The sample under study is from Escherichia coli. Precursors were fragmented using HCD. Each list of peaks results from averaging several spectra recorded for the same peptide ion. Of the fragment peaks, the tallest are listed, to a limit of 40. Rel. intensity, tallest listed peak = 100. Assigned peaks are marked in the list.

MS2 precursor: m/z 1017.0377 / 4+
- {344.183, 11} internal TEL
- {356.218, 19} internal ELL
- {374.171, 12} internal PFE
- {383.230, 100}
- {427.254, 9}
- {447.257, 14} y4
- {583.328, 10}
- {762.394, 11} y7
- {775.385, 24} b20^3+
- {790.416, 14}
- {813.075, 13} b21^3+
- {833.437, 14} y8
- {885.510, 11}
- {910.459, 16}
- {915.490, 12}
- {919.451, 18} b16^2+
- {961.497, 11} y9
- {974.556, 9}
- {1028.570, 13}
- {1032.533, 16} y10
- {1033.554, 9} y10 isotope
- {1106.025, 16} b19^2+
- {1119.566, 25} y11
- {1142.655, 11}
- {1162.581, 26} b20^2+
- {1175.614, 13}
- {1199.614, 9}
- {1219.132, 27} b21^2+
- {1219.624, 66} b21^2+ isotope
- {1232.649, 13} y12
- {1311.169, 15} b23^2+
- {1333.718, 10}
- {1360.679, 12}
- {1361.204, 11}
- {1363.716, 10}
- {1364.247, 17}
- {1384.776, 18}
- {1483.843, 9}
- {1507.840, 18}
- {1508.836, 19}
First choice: LRENNPHPTTELNFSSPFELLIAVLLSAQATDVSVNK
ID confidence: 90%
Mods: none | Elemental formula: C181H290N48O58 | Monoisotopic mass: 4064.1219 Da | Protein's organism: Escherichia coli